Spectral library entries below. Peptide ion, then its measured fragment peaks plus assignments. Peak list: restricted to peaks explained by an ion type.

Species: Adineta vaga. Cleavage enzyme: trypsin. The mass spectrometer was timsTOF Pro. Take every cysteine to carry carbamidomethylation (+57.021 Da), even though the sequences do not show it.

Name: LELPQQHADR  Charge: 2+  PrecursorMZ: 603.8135
215.1398 8.2% "a2"
226.1210 1.2% "internal PQ"
243.1350 9.7% "b2"
273.1184 1.4% "y2-NH3"
290.1464 1.9% "y2"
354.1767 2.3% "internal PQQ"
356.2161 6.2% "b3"
361.1835 10.4% "y3"
369.1682 1.3% "y6-NH3++"
377.6842 1.4% "y6++"
426.2113 59.1% "y7++"
474.2422 1.4% "y8-NH3++"
482.7524 35.1% "y8++"
498.2424 21.5% "y4"
547.2713 4.0% "y9++"
609.2760 6.5% "y5-NH3"
626.3030 18.9% "y5"
677.2991 4.6% "internal PQQHAD"
737.3328 3.9% "y6-NH3"
754.3590 18.7% "y6"
834.3806 5.5% "y7-NH3"
851.4112 100.0% "y7"
964.4932 17.2% "y8"
1032.5046 1.7% "b9"
1093.5446 2.6% "y9"
Match confidence: almost certain, 99%

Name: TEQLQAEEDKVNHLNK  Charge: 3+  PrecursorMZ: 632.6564
203.1006 8.1% "a2"
231.0974 6.2% "b2"
242.1489 8.1% "internal QL"
251.1523 7.7% "internal HL"
359.1562 16.2% "b3"
370.2086 7.9% "internal QLQ"
472.2413 11.2% "b4"
484.2712 22.4% "y8++"
582.2885 8.4% "b5-H2O"
625.3404 16.7% "y5"
626.9824 18.4% "p-NH3+++"
627.3145 25.4% "p-NH3+++ isotope"
627.8030 7.7% "b11-NH3++"
640.3235 18.8% "y11-NH3++"
648.8300 50.1% "y11++"
704.3514 43.0% "y12-NH3++"
712.8617 72.3% "y12++"
724.4102 6.8% "y6"
760.8962 7.0% "y13-NH3++"
769.4059 66.1% "y13++"
824.4249 20.9% "y14-H2O++"
824.9220 85.1% "y14-NH3++"
833.4323 100.0% "y14++"
897.9587 26.1% "y15++"
967.5317 7.2% "y8"
Match confidence: almost certain, 99%

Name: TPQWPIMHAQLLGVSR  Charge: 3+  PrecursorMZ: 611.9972
310.1385 22.3% "b3-NH3"
327.1665 22.5% "b3"
342.1828 28.3% "internal PIM"
418.2381 27.1% "y4"
513.2532 32.7% "b4"
531.3280 52.9% "y5"
604.3289 31.1% "y11-NH3++"
643.3270 33.4% "b11-H2O++"
644.4035 52.2% "y6"
661.3691 60.1% "y12++"
661.8735 84.7% "y12++ isotope"
662.3754 85.1% "y12++ 2nd isotope"
754.4149 84.4% "y13++"
754.9108 94.4% "y13++ isotope"
772.4738 100.0% "y7"
809.9304 27.4% "y14-NH3++"
818.4415 53.1% "y14++"
866.9766 23.4% "y15++"
980.5614 26.0% "y9"
Match confidence: almost certain, 99%